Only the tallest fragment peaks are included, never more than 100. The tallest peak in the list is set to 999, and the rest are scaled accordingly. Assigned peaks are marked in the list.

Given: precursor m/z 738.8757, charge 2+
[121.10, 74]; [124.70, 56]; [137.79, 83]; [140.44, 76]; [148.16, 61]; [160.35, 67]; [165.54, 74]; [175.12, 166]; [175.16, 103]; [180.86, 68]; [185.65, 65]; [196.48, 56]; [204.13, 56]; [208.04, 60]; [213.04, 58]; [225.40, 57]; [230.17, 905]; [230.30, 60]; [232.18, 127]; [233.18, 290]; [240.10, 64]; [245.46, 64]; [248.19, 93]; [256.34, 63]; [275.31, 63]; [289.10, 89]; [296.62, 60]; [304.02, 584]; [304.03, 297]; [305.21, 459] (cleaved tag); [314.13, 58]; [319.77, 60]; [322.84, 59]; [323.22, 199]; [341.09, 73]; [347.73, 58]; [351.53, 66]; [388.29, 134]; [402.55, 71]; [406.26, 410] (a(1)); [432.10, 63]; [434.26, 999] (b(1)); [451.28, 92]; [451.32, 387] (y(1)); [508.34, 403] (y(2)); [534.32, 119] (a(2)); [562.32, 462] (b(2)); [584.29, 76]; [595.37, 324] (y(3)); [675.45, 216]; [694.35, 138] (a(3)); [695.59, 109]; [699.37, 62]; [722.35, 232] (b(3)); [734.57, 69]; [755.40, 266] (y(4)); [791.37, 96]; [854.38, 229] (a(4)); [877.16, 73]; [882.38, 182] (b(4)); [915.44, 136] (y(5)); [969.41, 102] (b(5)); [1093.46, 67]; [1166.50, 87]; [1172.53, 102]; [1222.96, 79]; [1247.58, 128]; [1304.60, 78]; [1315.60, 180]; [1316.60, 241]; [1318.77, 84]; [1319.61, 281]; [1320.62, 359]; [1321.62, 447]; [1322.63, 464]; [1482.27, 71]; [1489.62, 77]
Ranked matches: {"[+304.2071]-EQC[+57.0215]C[+57.0215]SGK[+304.2071]": "99%"}
Modifications: a TMTpro tag on the N-terminus, carbamidomethylation on C3, carbamidomethylation on C4 and a TMTpro tag on K7 | Theoretical neutral mass: 1475.7358 Da | Share of listed intensity explained: 37% | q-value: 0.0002 | Species: Rattus norvegicus | Precursor neutral mass: 1475.737 Da

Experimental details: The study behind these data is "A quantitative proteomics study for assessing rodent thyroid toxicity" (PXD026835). The sample originates from Rattus norvegicus. Proteolytic enzyme: trypsin. The instrument was Q Exactive HF, and the fragmentation method was HCD.